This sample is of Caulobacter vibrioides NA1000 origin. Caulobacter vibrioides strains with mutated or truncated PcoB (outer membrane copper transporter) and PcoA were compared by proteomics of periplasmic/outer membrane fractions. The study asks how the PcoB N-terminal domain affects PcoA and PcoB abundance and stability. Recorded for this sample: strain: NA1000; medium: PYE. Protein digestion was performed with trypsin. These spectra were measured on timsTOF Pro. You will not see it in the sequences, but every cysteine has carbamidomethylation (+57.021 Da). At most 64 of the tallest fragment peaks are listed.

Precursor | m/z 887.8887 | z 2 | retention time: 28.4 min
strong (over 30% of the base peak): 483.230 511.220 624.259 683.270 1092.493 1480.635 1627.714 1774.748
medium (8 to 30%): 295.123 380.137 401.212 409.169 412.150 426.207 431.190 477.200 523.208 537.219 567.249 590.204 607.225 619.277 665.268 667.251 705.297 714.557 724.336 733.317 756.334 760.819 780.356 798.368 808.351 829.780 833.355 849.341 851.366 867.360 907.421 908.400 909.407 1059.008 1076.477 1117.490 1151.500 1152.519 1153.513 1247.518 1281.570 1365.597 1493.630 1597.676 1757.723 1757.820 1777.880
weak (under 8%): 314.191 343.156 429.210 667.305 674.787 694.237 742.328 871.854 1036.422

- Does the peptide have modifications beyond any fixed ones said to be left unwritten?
  Yes, as follows: oxidation on M3.

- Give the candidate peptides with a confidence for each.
  YTM[Oxidation]VGDPSGQVTNNFE [0.90]

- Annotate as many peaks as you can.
  295.123 (y2+), 409.169 (y3+), 412.150 (b3+), 429.210 (int. VTNN), 511.220 (b4+), 523.208 (y4+), 607.225 (y5-NH3+), 624.259 (y5+), 665.268 (b6-H2O+), 683.270 (b6+), 849.341 (b8-H2O+), 867.360 (b8+), 908.400 (y8+), 1092.493 (y10+), 1151.500 (b11+), 1247.518 (y12-NH3+), 1480.635 (b14+), 1493.630 (y14-NH3+), 1627.714 (b15+), 1774.748 (prec+)

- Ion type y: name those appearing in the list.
  y2, y3, y4, y5, y8 and y10.

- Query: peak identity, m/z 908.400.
  Identity of m/z 908.400: y8+ - the last 8 residues (GQVTNNFE), charge 1+.